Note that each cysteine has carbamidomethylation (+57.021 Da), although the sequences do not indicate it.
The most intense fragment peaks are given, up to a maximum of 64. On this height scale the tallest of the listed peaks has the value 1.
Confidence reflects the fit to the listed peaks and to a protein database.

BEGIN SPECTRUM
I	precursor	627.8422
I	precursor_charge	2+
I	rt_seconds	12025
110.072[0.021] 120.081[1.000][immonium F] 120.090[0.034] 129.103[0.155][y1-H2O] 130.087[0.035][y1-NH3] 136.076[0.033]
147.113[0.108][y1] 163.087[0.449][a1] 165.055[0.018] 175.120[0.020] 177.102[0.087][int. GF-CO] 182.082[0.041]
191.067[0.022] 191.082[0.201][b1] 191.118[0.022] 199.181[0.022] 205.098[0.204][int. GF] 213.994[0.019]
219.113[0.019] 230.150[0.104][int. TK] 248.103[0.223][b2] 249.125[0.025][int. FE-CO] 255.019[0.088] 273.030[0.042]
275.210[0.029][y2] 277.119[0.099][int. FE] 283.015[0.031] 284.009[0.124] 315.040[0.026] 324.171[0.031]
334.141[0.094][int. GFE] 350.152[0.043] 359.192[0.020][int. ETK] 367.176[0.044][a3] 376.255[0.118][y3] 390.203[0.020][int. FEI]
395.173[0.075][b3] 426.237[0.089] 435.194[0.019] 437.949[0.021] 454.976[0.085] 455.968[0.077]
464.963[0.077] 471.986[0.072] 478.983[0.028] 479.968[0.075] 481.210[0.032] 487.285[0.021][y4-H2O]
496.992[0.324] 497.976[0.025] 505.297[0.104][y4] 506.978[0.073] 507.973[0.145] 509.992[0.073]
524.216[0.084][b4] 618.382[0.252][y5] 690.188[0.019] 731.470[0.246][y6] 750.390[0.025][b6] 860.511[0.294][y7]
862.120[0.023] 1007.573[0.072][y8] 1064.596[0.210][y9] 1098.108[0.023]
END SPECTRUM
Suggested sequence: [Carbamyl]-FGFEIIETKK
Confidence: very high, 99%
Alternatives: nothing close
Modifications: carbamylation on the N-terminus
Formula: C59H91N13O17
Theoretical neutral mass: 1253.6656 Da
Error: +3.4 ppm
Cleavages seen: 9 of 9
Organism: Homo sapiens
Measured neutral mass: 1253.670 Da
Order not shown by the fragments: none

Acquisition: Source species: Homo sapiens. The protease used was trypsin. The technique used to fragment the peptides was HCD.